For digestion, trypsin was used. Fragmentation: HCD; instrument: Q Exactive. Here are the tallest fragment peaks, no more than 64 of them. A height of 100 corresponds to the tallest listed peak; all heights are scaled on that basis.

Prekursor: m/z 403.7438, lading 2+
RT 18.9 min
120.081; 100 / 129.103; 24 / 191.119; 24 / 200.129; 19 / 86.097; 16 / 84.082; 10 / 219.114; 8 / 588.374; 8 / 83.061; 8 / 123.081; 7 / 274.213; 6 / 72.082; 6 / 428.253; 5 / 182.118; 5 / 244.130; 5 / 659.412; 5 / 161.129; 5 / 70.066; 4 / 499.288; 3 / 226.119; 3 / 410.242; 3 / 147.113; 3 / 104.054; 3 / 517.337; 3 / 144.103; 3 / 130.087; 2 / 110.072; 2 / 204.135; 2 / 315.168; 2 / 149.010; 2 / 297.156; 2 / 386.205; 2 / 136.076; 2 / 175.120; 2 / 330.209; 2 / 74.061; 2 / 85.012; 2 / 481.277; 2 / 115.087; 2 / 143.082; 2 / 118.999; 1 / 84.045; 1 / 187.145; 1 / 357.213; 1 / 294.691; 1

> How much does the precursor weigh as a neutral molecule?
Mass (neutral) 805.473 Da, computed as (m/z − 1.00728) × 2.

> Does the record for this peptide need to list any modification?
Negative.

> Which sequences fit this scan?
FAAIEKK (85%); or another sequence or form (15%)

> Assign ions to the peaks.
84.05,immonium E-H2O
84.08,immonium K-NH3
86.10,immonium L/I
115.09,internal AA-CO
120.08,immonium F
129.10,y1-H2O
130.09,y1-NH3
143.08,internal AA
147.11,y1
191.12,a2
219.11,b2
294.69,y5^2
330.21,y6^2
517.34,y4
588.37,y5
659.41,y6

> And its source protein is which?
Hydroxylamine oxidoreductase (hao, Q1PX48, Kuenenia stuttgartiensis), residues 476 to 482 (shared; other genes: 1).

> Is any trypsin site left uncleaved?
1 found, after K6.

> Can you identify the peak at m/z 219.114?
m/z 219.114 = b2; the first 2 residues (FA), charge 1+.

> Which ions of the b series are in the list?
b2.